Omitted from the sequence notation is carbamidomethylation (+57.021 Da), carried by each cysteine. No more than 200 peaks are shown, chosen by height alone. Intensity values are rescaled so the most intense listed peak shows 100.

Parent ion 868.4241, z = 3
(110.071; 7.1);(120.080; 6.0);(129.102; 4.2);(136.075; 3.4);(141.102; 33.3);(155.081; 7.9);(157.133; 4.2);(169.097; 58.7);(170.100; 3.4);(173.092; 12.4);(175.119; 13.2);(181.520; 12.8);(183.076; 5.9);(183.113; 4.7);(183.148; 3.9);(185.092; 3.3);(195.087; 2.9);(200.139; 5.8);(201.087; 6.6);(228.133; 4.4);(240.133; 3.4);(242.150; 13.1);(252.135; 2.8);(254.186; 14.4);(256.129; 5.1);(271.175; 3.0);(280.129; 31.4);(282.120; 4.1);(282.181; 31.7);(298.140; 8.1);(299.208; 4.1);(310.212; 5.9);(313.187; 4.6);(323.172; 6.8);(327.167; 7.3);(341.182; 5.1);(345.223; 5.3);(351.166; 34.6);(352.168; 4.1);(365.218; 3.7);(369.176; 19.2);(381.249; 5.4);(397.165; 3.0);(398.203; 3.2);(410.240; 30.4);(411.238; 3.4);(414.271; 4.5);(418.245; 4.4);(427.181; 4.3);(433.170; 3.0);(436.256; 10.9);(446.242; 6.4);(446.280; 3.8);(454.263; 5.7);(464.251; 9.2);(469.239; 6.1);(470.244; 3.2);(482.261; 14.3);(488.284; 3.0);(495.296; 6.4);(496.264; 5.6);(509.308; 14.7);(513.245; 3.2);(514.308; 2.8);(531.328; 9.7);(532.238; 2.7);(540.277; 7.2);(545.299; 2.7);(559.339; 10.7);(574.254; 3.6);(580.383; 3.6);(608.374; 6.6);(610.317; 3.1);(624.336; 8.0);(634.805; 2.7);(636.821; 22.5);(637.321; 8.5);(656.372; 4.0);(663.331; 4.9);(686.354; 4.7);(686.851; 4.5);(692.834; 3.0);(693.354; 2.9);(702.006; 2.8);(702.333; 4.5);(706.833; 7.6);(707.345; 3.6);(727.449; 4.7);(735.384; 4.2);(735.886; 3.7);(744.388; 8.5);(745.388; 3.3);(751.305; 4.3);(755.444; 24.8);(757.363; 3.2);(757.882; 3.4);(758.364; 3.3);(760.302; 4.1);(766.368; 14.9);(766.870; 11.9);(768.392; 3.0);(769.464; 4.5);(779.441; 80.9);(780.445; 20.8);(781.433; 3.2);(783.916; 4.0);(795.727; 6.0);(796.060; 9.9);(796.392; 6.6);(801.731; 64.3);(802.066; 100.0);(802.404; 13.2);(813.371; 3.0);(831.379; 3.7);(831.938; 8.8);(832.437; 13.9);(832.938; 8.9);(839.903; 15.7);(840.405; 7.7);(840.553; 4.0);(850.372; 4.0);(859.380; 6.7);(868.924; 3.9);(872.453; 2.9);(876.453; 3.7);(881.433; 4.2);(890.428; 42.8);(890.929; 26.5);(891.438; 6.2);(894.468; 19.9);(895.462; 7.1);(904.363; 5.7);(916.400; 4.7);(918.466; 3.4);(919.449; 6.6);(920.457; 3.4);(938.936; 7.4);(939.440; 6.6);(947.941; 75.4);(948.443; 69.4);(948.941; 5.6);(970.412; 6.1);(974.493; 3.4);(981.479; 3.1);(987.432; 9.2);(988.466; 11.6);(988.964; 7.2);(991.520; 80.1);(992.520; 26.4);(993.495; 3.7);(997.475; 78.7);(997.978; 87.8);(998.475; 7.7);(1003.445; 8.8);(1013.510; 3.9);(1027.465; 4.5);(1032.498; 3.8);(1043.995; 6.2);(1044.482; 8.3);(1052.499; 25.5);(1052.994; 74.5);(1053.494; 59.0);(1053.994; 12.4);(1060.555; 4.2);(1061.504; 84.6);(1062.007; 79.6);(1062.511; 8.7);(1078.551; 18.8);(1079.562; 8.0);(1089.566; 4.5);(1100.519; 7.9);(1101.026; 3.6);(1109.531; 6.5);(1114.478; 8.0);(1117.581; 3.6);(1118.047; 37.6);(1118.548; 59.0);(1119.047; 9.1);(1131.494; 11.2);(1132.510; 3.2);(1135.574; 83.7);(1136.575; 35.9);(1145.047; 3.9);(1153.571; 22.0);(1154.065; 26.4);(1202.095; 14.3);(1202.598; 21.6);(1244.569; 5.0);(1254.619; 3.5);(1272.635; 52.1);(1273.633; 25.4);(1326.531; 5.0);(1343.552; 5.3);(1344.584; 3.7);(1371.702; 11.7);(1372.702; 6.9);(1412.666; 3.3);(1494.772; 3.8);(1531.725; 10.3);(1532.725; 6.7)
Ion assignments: 175.119 -> y1+ +R | 345.223 -> y3+ +GI | 779.441 -> y7+ | 894.468 -> y8+ +N[+0.9840] | 991.520 -> y9+ +P | 496.264 -> y9++ | 1078.551 -> y10+ +S | 1135.574 -> y11+ +G | 1272.635 -> y12+ +H | 636.821 -> y12++ | 1371.702 -> y13+ +V | 686.354 -> y13++ | 1531.725 -> y14+ +C | 766.368 -> y14++ | 839.903 -> y15++ +F | 890.428 -> y16++ +T | 947.941 -> y17++ +D | 997.475 -> y18++ +V | 1061.504 -> y19++ +Q | 1118.047 -> y20++ +I | 1153.571 -> y21++ +A | 1202.095 -> y22++ +P | 801.731 -> y22+++ | 201.087 -> b2+ +EA | 298.140 -> b3+ +P | 369.176 -> b4+ +A | 482.261 -> b5+ +I | 610.317 -> b6+ +Q | 271.175 -> y2-NH3+ | 876.453 -> y8-H2O+ | 974.493 -> y9-NH3+ | 1118.548 -> y11-NH3+ | 1254.619 -> y12-H2O+ | 757.363 -> y14-H2O++ | 938.936 -> y17-H2O++ | 988.466 -> y18-H2O++ | 1052.499 -> y19-H2O++ | 1052.994 -> y19-NH3++ | 1109.531 -> y20-NH3++ | 1145.047 -> y21-NH3++ | 183.076 -> b2-H2O+ | 280.129 -> b3-H2O+ | 351.166 -> b4-H2O+ | 464.251 -> b5-H2O+ | 173.092 -> a2+ | 341.182 -> a4+ | 454.263 -> a5+ | 141.102 -> internal-AP-CO | 169.097 -> internal-AP | 185.092 -> internal-SP | 195.087 -> internal-HG | 200.139 -> internal-QV-CO | 228.133 -> internal-QV | 240.133 -> internal-APA | 242.150 -> internal-IQ | 282.120 -> internal-HGS | 282.181 -> internal-PAI | 313.187 -> internal-AIQ | 397.165 -> internal-CVH | 410.240 -> internal-PAIQ | 433.170 -> internal-PN[+0.9840]GY | 509.308 -> internal-PAIQV | 624.336 -> internal-PAIQVD | 110.071 -> Imm-H | 120.080 -> Imm-F | 136.075 -> Imm-Y | 170.100 -> internal-AP 13C | 352.168 -> b4-H2O+ 13C | 637.321 -> y12++ 13C | 686.851 -> y13++ 13C | 766.870 -> y14++ 13C | 780.445 -> y7+ 13C | 802.066 -> y22+++ 13C | 802.404 -> y22+++ 13C2 | 840.405 -> y15++ 13C | 890.929 -> y16++ 13C | 891.438 -> y16++ 13C2 | 939.440 -> y17-H2O++ 13C | 948.443 -> y17++ 13C | 948.941 -> y17++ 13C2 | 988.964 -> y18-H2O++ 13C | 992.520 -> y9+ 13C | 997.978 -> y18++ 13C | 998.475 -> y18++ 13C2 | 1053.494 -> y19-NH3++ 13C | 1053.994 -> y19-NH3++ 13C2 | 1062.007 -> y19++ 13C | 1062.511 -> y19++ 13C2 | 1079.562 -> y10+ 13C | 1136.575 -> y11+ 13C | 1154.065 -> y21++ 13C | 1202.598 -> y22++ 13C | 1273.633 -> y12+ 13C | 1372.702 -> y13+ 13C | 1532.725 -> y14+ 13C
Peptide call: EAPAIQVDTFCVHGSPN[+0.9840]GYITGIR
Match probability: 99%
Competing matches: none
PTMs: deamidation on N17 | Molecular formula: C114H175N31O37S | Monoisotopic mass: 2602.2486 Da | Intensity explained: 79% | Backbone bonds with an ion: 18 of 23 | Protein: Lipocalin/cytosolic fatty-acid binding domain-containing protein (KIW84_020379, A0A9D4YAG4) | Protein positions: 150-173 | Taxon: Pisum sativum | Precursor neutral mass: 2602.250 Da | Order not fixed by the main ion series: E1-A2, G18-T21, G22-I23

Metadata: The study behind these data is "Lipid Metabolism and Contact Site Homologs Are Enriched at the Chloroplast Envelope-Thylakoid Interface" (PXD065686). The sample originates from Lathyrus oleraceus. The sample: material: chloroplast membrane fraction; extract: sucrose gradient membrane fraction, in-gel tryptic digest. The proteins were cleaved with trypsin. Mass spectrometer: Orbitrap Eclipse.